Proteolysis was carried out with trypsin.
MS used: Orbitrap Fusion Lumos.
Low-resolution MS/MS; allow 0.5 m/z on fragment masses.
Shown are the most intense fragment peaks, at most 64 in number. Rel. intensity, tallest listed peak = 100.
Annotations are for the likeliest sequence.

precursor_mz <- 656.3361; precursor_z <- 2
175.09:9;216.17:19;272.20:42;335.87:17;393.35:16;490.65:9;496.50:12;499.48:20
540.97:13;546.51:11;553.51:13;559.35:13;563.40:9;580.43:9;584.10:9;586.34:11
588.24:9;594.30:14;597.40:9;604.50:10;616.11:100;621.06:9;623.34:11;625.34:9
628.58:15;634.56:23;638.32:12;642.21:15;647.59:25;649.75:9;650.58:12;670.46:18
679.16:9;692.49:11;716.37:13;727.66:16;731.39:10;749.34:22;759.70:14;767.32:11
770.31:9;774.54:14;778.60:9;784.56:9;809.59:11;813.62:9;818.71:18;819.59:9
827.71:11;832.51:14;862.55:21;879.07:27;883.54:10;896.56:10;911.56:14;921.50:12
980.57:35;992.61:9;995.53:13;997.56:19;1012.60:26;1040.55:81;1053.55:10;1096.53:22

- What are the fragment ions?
  175.09 [y1], 216.17 [b2], 272.20 [y2], 335.87 [y5 2+], 393.35 [y6 2+], 499.48 [y8 2+], 625.34 [b6-NH3], 647.59 [parent-H2O 2+], 670.46 [y5], 883.54 [a8 or y7-NH3], 911.56 [b8], 980.57 [y8-NH3], 997.56 [y8], 1012.60 [a9], 1040.55 [b9], 1096.53 [y9]

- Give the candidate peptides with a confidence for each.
  TNVPDDLREPR
Confidence: 0.98

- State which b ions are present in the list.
  b2, b8 and b9.

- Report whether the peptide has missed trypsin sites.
  1 in total, after R8.